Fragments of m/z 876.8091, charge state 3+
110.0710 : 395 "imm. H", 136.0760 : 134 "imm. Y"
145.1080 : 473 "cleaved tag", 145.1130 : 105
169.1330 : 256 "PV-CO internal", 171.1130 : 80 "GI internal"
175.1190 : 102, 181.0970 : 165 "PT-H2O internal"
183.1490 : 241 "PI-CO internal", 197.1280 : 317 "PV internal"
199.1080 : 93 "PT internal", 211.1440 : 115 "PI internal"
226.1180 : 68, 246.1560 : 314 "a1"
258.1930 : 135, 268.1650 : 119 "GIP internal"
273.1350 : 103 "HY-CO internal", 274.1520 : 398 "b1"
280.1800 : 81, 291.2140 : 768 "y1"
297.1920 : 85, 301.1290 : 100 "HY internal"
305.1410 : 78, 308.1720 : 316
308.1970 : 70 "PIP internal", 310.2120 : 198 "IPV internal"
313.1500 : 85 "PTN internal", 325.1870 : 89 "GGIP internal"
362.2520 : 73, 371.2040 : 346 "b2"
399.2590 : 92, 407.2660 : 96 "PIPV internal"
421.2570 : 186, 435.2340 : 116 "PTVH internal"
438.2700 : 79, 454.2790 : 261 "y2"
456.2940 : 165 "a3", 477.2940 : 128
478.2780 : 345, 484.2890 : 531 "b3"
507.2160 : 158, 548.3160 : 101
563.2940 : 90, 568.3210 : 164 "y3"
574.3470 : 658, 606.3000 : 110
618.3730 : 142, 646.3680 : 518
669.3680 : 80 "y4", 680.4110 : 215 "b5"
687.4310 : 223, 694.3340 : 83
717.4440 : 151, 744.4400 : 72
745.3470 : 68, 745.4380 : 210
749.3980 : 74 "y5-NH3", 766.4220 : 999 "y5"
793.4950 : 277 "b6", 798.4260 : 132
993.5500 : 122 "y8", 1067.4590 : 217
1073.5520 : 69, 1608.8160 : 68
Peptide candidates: {"(itraq4)-EPIPVLPTVHYNMGGIPTNYK(itraq4)": "99%"}
Modified residues: an iTRAQ 4-plex tag on the N-terminus and an iTRAQ 4-plex tag on K21; Chemical formula: C116[13C]6H190N28[15N]2O32S; Intensity explained: 62%; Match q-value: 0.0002; Precursor neutral mass: 2627.405 Da

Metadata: The sample comes from Mus musculus. Experimental condition: material: sperm; itraq mix: Cmtm4 knockout and wild type. Cleavage enzyme: trypsin. Measurements were performed with Q Exactive as the instrument.